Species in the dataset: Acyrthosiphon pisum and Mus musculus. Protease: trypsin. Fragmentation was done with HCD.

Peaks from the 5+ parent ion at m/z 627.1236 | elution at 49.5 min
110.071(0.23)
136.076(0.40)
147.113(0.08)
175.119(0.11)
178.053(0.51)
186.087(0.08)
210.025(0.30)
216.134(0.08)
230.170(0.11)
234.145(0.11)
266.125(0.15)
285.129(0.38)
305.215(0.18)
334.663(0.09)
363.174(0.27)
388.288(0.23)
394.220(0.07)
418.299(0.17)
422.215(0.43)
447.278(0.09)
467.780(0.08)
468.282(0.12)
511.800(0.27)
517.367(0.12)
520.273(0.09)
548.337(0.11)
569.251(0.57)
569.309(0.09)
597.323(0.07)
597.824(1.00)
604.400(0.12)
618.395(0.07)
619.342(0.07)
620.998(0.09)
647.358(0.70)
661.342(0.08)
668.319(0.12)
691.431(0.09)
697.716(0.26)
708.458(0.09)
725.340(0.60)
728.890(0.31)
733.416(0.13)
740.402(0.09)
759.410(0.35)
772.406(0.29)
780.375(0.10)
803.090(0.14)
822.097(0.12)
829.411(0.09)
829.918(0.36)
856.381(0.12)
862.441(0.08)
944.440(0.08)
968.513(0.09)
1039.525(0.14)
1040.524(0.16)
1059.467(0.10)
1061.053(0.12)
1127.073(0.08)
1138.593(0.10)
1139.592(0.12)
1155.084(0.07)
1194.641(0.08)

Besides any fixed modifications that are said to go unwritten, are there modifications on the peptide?
Yes, it carries oxidation on M5, a TMTpro tag on K11 and a TMTpro tag on K22.

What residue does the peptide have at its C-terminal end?
Arginine, symbol R.

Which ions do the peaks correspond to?
175.119 [y1 +R]; 447.278 [y5^2]; 511.800 [y6^2 +E]; 569.309 [y7^2 +D]; 1194.641 [y8 +G]; 597.824 [y8^2]; 647.358 [y9^2 +V]; 728.890 [y10^2 +Y]; 772.406 [y11^2 +S]; 829.918 [y12^2 +D]; 697.716 [y13^3 +K(+304.21)]; 740.402 [y14^3 +Q]; 759.410 [y15^3 +G]; 803.090 [y16^3 +M]; 822.097 [y17^3 +G]; 266.125 [b2 +HQ]; 422.215 [b4 +GV]; 569.251 [b5 +M(+15.99)]; 285.129 [b5^2]; 668.319 [b6 +V]; 334.663 [b6^2]; 725.340 [b7 +G]; 363.174 [b7^2]; 856.381 [b8 +M]; 661.342 [b7-CH4SO]; 829.411 [b13-H2O^2]; 394.220 [a4]; 186.087 [int QG]; 548.337 [int K(+304.21)D]; 733.416 [int GQK(+304.21)D]; 110.071 [immonium H]; 136.076 [immonium Y]; 305.215 [cleaved tag]

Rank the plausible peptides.
- HQGVM(+15.99)VGMGQK(+304.21)DSYVGDEAQSK(+304.21)R, almost certain